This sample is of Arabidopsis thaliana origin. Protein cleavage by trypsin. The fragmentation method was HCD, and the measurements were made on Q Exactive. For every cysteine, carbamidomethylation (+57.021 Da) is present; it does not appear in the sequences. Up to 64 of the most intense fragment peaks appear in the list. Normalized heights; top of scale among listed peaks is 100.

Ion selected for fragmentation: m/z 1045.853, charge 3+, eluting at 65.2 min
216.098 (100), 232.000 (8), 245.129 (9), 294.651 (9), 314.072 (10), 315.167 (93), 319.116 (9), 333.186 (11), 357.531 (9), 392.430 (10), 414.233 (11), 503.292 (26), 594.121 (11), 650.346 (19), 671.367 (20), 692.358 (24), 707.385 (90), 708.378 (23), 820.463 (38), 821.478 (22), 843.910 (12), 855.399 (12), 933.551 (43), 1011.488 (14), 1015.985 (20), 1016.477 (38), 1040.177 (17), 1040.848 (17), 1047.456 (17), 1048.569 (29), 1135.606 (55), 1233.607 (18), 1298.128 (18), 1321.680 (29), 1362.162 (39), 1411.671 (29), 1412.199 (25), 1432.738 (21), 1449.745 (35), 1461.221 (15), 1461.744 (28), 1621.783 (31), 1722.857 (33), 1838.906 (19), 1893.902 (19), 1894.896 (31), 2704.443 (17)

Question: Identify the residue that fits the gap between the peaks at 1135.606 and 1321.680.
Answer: The interval measures 186.074 and matches tryptophan (W), residue mass 186.079.

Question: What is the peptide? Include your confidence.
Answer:
* SQVVKEGYTIHGNTGDQWSDLLGFAVASR - almost certain, 99%

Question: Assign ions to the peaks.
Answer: b2 at 216.098, b3 at 315.167, y3 at 333.186, b4 at 414.233, y5 at 503.292, b12 2+ at 650.346, b6 at 671.367, y7 at 707.385, y8 at 820.463, b16 2+ at 843.910, y9 at 933.551, y19 2+ at 1015.985, precursor-NH3 3+ at 1040.177, y10 at 1048.569, y11 at 1135.606, y12 at 1321.680, y13-NH3 at 1432.738, y13 at 1449.745, y15 at 1621.783, y16 at 1722.857, y18 at 1893.902, y18 isotope at 1894.896